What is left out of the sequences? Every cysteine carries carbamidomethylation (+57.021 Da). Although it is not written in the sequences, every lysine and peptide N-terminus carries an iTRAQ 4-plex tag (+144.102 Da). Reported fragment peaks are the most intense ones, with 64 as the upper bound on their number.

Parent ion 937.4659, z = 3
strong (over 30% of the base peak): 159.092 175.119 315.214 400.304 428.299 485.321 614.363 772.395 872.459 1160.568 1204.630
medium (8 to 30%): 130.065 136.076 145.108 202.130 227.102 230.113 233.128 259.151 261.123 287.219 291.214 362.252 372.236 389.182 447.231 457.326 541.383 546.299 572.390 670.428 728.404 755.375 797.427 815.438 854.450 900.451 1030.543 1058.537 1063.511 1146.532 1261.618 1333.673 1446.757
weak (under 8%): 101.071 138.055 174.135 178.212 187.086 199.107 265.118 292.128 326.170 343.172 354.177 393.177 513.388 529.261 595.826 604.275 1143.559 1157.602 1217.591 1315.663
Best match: NLLENSGWVTQYTPYQPEVSQGR (prob. 0.99)
Modified residues: only the fixed ones | Elemental formula: C122[13C]3H188N33[15N]O40 | Calculated monoisotopic mass: 2809.3793 Da | Mass error: -1.2 ppm | Explained intensity: 57% | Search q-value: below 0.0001 | Protein match: Glycine dehydrogenase (decarboxylating), mitochondrial (Gldc, Q91W43) | Organism: Mus musculus | Measured neutral mass: 2809.376 Da
Fragment ions: 101.071 [immonium Q], 136.076 [immonium Y], 145.108 [tag ion], 159.092 [immonium W], 175.119 [y1], 199.107 [TP internal], 227.102 [PE internal], 230.113 [TQ internal], 233.128 [PY-28 internal], 259.151 [b1], 261.123 [PY internal], 265.118 [YT internal], 292.128 [QY internal], 326.170 [PEV internal], 343.172 [y3-17], 372.236 [b2], 389.182 [PYQ internal], 393.177 [TQY internal], 447.231 [y4], 457.326 [a3], 485.321 [b3], 546.299 [y5], 614.363 [b4], 728.404 [b5], 755.375 [y7-17], 772.395 [y7], 797.427 [b6-18], 815.438 [b6], 854.450 [b7-18], 872.459 [b7], 900.451 [y8], 1030.543 [a8], 1058.537 [b8], 1063.511 [y9], 1157.602 [b9], 1160.568 [y10], 1261.618 [y11]

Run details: The sample was taken from Mus musculus. Conditions of this sample: material: sperm; itraq mix: Cmtm4 knockout and wild type. The digesting enzyme was trypsin. MS used: Q Exactive.